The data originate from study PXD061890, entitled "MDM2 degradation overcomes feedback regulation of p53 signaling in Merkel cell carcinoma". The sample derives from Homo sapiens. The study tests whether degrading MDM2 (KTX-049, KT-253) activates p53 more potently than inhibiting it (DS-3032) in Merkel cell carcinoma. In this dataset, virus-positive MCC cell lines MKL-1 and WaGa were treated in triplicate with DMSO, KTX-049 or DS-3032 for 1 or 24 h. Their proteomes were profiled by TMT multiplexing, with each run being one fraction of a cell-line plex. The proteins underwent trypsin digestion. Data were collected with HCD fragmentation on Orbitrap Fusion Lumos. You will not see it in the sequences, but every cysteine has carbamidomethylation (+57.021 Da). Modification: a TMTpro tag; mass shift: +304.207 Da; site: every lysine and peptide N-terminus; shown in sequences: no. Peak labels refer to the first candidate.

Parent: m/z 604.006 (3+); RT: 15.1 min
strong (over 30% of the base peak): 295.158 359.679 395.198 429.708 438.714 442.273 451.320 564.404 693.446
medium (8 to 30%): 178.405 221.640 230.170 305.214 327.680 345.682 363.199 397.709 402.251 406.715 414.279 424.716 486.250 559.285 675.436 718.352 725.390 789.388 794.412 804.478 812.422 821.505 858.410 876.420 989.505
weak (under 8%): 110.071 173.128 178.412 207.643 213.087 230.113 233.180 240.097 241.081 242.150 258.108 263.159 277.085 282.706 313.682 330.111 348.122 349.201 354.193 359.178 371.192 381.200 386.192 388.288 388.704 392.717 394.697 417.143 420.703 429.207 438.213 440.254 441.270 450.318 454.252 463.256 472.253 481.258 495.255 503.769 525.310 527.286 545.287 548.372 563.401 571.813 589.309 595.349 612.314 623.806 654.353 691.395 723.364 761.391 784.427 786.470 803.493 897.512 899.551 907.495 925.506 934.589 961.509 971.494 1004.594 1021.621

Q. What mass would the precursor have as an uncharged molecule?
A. 1808.996 Da, the result of (m/z minus 1.00728) times 3.

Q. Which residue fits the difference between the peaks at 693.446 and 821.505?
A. Taking the difference yields 128.059, in agreement with glutamine (Q), residue mass 128.059.

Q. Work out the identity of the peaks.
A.
  429.708 b5-H2O^2
  451.320 y1
  359.679 b3^2
  395.198 b4^2
  564.404 y2
  438.714 b5^2
  693.446 y3
  442.273 b1
  295.158 b2^2
  804.478 y4-NH3
  821.505 y4
  486.250 b6-H2O^2
  876.420 b5
  559.285 b7^2
  402.251 y4-H2O^2
  675.436 y3-H2O
  789.388 b4
  414.279 a1
  989.505 b6
  221.640 b1^2
  812.422 b5-CH4SO
  858.410 b5-H2O
  718.352 b3
  305.214 cleaved tag
  725.390 b4-CH4SO
  934.589 y5
  1021.621 y6
  654.353 b3-CH4SO
  258.108 internal QE
  495.255 b6^2
  623.806 b8^2
  971.494 b6-H2O
  589.309 b2
  803.493 y4-H2O
  525.310 b2-CH4SO
  348.122 internal M[Oxidation]EA
  371.192 internal LQE
  242.150 internal LQ
  925.506 b6-CH4SO
  240.097 internal QE-H2O
  961.509 a6
  386.192 b4-H2O^2
  277.085 internal M[Oxidation]E
  110.071 imm(H)
  1004.594 y6-NH3
  282.706 y2^2
  761.391 a4
  330.111 internal M[Oxidation]EA-H2O
  230.113 internal QE-CO

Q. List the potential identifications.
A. HM[Oxidation]EASLQELK
Certainty: 0.99
Also possible: none